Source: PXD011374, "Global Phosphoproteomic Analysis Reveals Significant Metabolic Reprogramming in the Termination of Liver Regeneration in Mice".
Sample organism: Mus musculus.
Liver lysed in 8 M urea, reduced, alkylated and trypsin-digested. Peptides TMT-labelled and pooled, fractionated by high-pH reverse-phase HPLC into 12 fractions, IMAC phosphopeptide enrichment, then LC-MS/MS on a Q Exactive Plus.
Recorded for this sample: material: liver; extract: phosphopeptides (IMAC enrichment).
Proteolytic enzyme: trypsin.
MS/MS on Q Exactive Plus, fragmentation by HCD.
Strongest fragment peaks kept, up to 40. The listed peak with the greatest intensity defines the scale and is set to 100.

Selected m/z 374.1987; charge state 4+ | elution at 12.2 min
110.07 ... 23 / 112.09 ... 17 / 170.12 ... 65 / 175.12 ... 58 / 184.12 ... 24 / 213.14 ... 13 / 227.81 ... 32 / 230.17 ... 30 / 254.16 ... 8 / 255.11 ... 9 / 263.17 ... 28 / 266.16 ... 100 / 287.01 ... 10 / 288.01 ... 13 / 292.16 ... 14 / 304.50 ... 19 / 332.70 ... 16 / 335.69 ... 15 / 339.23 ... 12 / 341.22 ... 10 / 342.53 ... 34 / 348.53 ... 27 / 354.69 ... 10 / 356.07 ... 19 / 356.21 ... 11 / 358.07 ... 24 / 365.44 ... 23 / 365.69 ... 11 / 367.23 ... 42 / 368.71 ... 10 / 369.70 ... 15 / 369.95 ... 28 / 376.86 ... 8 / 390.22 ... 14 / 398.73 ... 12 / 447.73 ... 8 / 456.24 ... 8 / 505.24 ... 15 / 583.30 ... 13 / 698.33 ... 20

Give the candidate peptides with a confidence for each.
[+229.1629]-HTDDDRPPRR
Estimated confidence: 98%

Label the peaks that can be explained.
266.16 y6+++; 175.12 y1; 367.23 b1; 227.81 y5+++; 230.17 whole tag; 369.95 p-NH3++++; 263.17 y4++; 184.12 b1++; 110.07 imm(H); 698.33 b4; 304.50 y7+++; 112.09 imm(R-NH3); 332.70 y5-NH3++; 505.24 y8-NH3++; 369.70 p-H2O++++; 390.22 y6-NH3++; 292.16 b3++; 583.30 b3; 339.23 a1; 398.73 y6++; 341.22 y5++; 447.73 y7-NH3++; 254.16 RP internal; 456.24 y7++

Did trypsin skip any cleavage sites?
1, C-terminal to R9.

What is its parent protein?
Eukaryotic translation initiation factor 3 subunit A (Eif3a, P23116), residues 1011 to 1020.